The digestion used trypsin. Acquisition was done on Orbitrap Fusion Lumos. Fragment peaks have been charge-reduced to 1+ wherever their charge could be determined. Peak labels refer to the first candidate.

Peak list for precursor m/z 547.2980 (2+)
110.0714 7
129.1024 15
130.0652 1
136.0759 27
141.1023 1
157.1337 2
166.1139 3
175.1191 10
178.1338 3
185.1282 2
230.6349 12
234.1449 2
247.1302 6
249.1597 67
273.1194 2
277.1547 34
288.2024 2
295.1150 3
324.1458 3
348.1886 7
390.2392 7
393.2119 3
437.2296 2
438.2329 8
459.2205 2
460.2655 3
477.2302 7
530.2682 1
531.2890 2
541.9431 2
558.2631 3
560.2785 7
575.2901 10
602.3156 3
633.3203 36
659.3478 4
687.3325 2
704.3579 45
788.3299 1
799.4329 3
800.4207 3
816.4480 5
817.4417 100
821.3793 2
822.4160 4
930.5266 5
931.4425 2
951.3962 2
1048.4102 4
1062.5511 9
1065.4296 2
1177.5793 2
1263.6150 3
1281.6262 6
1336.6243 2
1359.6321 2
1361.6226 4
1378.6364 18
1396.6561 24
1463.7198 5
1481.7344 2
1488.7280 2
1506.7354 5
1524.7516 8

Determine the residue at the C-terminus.
R, that is, arginine.

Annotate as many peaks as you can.
Imm-Y 136.0759
internal-LA-CO 157.1337
y1 175.1191
internal-LA 185.1282
a2 249.1597
b2 277.1547
y2 288.2024
b3 390.2392
y5 633.3203
y6-NH3 687.3325
y6 704.3579
y7-H2O 799.4329
y7-NH3 800.4207
y7 817.4417
y8 930.5266

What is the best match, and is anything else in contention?
YLLATDEIR
Assignment confidence: almost certain, 99%

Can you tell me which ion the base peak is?
Peak at m/z 817.4417, assigned y7: the last 7 residues (LATDEIR), charge 1+.